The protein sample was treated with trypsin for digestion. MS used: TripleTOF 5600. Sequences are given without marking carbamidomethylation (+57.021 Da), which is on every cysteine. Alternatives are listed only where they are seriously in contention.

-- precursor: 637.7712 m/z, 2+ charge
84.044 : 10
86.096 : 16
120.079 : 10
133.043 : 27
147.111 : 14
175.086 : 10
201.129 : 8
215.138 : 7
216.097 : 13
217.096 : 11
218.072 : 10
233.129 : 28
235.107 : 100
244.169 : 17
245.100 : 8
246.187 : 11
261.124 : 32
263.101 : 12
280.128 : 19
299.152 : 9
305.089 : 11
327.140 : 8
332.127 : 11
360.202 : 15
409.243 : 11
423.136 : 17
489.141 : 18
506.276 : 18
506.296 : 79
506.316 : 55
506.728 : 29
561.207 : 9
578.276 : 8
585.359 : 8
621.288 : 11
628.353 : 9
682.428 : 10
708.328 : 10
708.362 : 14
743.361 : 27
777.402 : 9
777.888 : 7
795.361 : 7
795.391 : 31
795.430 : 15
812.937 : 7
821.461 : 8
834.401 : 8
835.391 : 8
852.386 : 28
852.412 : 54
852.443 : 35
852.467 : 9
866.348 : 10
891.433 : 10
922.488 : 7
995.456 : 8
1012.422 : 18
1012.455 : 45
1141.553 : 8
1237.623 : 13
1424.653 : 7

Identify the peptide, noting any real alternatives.
DFCGSSDPYVK [confident, 99%]

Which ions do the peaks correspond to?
{"120.079": "immonium F", "133.043": "immonium C(cam)", "147.111": "y1", "235.107": "a2", "263.101": "b2", "409.243": "y3", "423.136": "b3", "506.296": "y4", "506.728": "y9(2+)", "708.362": "y6", "795.391": "y7", "834.401": "y8-18", "835.391": "y8-17", "852.412": "y8", "1012.455": "y9"}

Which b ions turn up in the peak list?
b2 and b3.

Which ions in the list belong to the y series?
y1, y3, y4, y6, y7, y8 and y9.

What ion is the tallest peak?
m/z 235.107 is identified as a2, representing the first 2 residues (DF), charge 1+, minus CO.

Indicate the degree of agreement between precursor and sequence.
Referenced to the computed m/z of 637.7715, the error is -0.5 ppm.